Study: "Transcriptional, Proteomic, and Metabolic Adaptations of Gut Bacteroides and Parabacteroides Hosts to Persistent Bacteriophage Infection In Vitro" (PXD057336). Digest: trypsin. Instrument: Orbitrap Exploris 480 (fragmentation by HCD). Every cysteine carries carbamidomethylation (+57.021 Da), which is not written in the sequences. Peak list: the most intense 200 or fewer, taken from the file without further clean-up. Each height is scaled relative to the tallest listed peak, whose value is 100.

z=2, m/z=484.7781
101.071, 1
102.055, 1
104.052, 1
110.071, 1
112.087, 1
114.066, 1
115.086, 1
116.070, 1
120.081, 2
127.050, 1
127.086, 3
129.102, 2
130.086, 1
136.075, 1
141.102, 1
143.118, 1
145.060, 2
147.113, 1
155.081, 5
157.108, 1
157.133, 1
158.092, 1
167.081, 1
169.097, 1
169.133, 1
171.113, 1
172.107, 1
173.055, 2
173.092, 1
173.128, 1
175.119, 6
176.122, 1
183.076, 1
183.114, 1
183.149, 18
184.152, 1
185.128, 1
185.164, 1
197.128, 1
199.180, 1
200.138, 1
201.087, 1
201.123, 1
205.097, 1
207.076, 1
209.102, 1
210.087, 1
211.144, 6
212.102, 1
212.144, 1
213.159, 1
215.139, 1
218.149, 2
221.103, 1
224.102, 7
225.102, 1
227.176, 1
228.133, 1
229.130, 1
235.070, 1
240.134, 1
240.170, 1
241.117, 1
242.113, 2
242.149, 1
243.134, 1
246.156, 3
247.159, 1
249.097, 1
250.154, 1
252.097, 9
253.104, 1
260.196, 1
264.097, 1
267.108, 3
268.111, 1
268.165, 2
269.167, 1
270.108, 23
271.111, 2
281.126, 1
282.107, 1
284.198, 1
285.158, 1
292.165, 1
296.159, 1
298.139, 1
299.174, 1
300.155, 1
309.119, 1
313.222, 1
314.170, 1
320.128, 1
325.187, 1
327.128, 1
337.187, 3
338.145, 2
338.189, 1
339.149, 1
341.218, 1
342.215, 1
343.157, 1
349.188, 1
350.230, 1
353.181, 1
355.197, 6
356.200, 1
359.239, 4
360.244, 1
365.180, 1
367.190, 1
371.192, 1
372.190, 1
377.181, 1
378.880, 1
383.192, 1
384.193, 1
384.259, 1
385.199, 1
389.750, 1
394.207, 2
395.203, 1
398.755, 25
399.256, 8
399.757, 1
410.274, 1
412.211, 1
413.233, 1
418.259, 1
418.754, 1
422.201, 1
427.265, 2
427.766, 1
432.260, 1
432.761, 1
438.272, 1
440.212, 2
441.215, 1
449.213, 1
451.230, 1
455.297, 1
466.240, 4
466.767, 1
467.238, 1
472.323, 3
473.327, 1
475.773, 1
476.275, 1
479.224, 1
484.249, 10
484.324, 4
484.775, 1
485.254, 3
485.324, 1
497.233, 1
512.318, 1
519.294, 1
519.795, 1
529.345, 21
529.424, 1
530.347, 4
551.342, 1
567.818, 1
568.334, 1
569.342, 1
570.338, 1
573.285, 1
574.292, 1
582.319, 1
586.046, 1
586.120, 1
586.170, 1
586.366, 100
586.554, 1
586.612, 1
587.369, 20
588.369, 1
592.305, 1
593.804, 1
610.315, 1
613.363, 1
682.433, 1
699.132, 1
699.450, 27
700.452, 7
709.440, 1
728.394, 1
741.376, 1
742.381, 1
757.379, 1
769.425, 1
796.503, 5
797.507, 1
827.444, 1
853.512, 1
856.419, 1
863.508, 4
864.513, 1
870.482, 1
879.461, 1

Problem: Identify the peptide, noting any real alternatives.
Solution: DGPLGGLLAR
Certainty: secure

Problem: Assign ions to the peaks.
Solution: 586.366 -> y6; 699.450 -> y7; 398.755 -> y8++; 270.108 -> b3; 529.345 -> y5; 587.369 -> y6 isotope; 183.149 -> int(PL-CO); 252.097 -> b3-H2O; 399.256 -> y8++ isotope; 700.452 -> y7 isotope; 355.197 -> a4; 211.144 -> int(PL); 175.119 -> y1; 155.081 -> int(GP); 796.503 -> y8; 359.239 -> y3; 530.347 -> y5 isotope; 472.323 -> y4; 246.156 -> y2; 127.086 -> int(GP-CO); 268.165 -> int(GPL); 173.055 -> b2; 271.111 -> b3 isotope; 145.060 -> a2; 440.212 -> b5; 242.113 -> a3; 427.265 -> y9++; 228.133 -> int(LGG); 383.192 -> b4; 797.507 -> y8 isotope; 171.113 -> int(LG); 184.152 -> int(PL-CO) isotope; 569.342 -> y6-NH3; 229.130 -> y2-NH3; 342.215 -> y3-NH3; 325.187 -> int(GPLG); 365.180 -> b4-H2O; 356.200 -> a4 isotope; 341.218 -> int(LGGL); 475.773 -> prec-H2O++; 199.180 -> int(LL-CO); 143.118 -> int(LG-CO); 185.128 -> int(LA); 158.092 -> y1-NH3; 212.144 -> int(PL) isotope; 422.201 -> b5-H2O; 360.244 -> y3 isotope; 427.766 -> y9++ isotope; 479.224 -> b6-H2O; 473.327 -> y4 isotope; 484.775 -> prec++; 497.233 -> b6; 157.133 -> int(LA-CO); 350.230 -> y7++; 588.369 -> y6 2nd isotope; 610.315 -> b7; 476.275 -> prec-H2O++ isotope; 227.176 -> int(LL); 284.198 -> int(GLL); 441.215 -> b5 isotope; 384.193 -> b4 isotope; 592.305 -> b7-H2O; 176.122 -> y1 isotope; 399.757 -> y8++ 2nd isotope; 438.272 -> int(PLGGL); 512.318 -> y5-NH3; 455.297 -> y4-NH3; 418.754 -> y9-NH3++; 112.087 -> imm. R-NH3; 247.159 -> y2 isotope; 157.108 -> y1-H2O; 582.319 -> a7; 269.167 -> int(GPL) isotope

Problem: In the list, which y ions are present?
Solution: y1, y2, y3, y4, y5, y6, y7, y8 and y9.

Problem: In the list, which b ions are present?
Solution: b2, b3, b4, b5, b6 and b7.